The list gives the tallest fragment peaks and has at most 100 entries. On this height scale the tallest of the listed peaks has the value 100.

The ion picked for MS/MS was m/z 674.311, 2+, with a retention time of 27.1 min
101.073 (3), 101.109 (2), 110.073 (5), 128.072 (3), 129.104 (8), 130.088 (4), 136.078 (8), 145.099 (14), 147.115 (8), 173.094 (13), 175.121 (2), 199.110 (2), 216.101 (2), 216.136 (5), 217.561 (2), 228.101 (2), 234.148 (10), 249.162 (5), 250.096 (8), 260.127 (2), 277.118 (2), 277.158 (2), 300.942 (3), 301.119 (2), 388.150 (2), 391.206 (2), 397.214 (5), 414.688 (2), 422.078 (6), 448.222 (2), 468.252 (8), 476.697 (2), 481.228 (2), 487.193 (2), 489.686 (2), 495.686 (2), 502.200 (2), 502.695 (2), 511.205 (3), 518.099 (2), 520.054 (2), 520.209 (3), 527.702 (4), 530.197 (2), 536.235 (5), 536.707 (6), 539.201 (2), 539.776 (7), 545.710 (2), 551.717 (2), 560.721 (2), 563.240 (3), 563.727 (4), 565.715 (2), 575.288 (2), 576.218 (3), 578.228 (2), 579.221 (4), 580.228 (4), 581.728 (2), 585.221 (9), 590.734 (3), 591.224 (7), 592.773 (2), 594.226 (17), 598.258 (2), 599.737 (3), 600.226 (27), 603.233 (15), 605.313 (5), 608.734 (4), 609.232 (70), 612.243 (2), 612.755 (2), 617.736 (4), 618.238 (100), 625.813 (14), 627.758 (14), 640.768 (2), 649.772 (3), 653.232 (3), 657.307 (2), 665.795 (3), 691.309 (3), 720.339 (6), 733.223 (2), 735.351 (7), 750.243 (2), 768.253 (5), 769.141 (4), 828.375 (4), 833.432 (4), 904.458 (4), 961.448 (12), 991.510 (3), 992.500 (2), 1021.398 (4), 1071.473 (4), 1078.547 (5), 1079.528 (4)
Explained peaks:
175.121 y1
448.222 y4
563.240 y5
691.309 y6
828.375 y7
414.688 y7(2+)
1071.473 y9
536.235 y9(2+)
592.773 y10(2+)
277.158 b2
391.206 b3
657.307 b5
249.162 a2
665.795 prec-NH3(2+)
101.073 imm Q
110.073 imm H
136.078 imm Y
Sequence: YLNEHQDESGR [favoured, 80%]
Observed mass: 1346.607 Da

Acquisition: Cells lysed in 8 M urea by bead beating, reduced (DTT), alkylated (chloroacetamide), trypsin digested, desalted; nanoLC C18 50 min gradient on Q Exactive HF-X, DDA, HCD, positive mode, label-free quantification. Sample conditions: material: bacterial cells; medium: meat simulation medium; time: exponential growth phase. Peptides were produced with trypsin as the protease. Instrument: Q Exactive HF-X; fragmentation: HCD.